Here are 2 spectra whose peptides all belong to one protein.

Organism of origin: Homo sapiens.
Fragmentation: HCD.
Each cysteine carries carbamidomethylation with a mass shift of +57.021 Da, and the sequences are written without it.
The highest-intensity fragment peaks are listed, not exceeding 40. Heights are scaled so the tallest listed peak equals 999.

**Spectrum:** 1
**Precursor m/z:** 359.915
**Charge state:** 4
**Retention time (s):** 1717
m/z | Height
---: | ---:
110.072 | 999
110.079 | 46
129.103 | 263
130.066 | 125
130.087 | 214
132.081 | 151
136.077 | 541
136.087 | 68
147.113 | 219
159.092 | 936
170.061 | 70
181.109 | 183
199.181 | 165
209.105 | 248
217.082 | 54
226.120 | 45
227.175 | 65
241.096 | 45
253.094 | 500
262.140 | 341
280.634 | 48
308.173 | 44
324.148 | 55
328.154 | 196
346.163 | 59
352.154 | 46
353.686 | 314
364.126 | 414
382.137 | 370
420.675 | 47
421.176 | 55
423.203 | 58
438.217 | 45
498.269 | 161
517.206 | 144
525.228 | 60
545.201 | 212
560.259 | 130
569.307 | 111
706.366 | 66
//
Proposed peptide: HDEYWHAHVDK
Assignment confidence: 0.99
Fragment ions:
imm(H) 110.072
y1-H2O 129.103
y1-NH3 130.087
imm(Y) 136.077
y1 147.113
imm(W) 159.092
y3++ 181.109
internal HA 209.105
b2 253.094
y2 262.140
internal AHV 308.173
internal WH 324.148
internal HAH 346.163
y6++ 353.686
b3-H2O 364.126
b3 382.137
internal AHVD 423.203
y7-NH3++ 438.217
y4 498.269
a4 517.206
b4 545.201
y5 569.307
y6 706.366

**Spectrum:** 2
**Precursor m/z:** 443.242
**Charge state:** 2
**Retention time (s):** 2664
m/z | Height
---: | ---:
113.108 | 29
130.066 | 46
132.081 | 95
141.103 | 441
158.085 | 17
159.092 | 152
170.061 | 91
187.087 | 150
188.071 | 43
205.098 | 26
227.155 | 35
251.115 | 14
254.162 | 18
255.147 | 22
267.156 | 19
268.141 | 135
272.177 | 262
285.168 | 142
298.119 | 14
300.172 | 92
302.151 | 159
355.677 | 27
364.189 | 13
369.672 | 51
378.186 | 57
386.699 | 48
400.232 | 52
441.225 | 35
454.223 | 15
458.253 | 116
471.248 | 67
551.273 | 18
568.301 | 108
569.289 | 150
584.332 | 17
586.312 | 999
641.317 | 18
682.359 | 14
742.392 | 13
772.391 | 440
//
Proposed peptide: LWQRPW
Assignment confidence: 0.99
Fragment ions:
imm(W) 159.092
y1-H2O 187.087
y1 205.098
internal RP 254.162
a2 272.177
internal QR 285.168
b2 300.172
y2 302.151
y5-NH3++ 378.186
y5++ 386.699
a3 400.232
y3-NH3 441.225
y3 458.253
internal WQR 471.248
y4-H2O 568.301
y4-NH3 569.289
b4 584.332
y4 586.312
y5 772.391

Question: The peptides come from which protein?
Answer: 2-oxoglutarate and iron-dependent oxygenase domain-containing protein 3 (OGFOD3, Q6PK18).

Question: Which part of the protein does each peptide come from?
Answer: LWQRPW (38-43), HDEYWHAHVDK (223-233).

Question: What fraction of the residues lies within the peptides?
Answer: Residue count: 17 covered of 319 total (5%).